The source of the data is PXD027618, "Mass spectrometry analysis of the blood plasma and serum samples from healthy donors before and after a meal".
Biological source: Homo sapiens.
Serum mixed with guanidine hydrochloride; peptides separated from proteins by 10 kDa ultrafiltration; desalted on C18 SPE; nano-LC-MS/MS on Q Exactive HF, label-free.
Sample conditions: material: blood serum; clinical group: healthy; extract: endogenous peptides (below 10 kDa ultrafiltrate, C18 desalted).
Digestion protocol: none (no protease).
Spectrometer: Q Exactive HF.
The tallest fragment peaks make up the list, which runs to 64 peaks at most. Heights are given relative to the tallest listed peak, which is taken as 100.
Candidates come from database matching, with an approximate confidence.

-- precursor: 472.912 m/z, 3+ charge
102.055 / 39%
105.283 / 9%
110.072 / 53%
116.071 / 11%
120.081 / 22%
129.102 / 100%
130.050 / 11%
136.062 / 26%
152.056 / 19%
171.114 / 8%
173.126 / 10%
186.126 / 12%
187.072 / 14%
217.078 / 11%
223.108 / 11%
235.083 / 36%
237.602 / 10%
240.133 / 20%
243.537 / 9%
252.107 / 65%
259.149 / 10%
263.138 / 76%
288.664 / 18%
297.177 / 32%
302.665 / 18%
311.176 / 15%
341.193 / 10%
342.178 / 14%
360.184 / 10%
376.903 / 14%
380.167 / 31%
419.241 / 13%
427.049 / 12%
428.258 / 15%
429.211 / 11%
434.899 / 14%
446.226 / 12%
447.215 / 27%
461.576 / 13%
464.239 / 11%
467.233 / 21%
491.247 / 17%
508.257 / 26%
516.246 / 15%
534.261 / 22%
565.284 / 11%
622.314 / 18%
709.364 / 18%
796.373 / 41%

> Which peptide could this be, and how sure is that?
NHQKISSGKSSPF (0.99)

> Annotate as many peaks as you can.
263.138,y2
565.284,y5
622.314,y6
709.364,y7
796.373,y8
434.899,y12+++
252.107,b2
380.167,b3
508.257,b4
311.176,b5++
446.226,y9-H2O++
235.083,b2-NH3
302.665,b5-NH3++
467.233,precursor-NH3+++
360.184,int. SSGK
110.072,Imm-H
120.081,Imm-F